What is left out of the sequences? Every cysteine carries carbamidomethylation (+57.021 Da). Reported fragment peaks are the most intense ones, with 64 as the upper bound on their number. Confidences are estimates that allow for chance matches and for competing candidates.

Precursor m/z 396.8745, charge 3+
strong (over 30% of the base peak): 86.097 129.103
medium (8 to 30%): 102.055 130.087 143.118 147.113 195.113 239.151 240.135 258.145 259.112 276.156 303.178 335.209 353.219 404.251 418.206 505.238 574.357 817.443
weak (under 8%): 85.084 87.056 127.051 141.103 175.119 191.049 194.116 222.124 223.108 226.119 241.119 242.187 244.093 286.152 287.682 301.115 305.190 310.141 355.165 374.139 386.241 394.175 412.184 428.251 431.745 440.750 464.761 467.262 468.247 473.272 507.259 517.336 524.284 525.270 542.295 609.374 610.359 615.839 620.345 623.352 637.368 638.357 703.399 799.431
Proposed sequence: unassigned

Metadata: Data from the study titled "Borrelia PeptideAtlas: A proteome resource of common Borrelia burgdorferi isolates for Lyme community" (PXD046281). The origin of the sample is Borreliella burgdorferi. Experimental condition: run type: fraction series; strain: B31-5A4; extract: total proteome, high pH reversed-phase fractionation; fraction: fraction 2.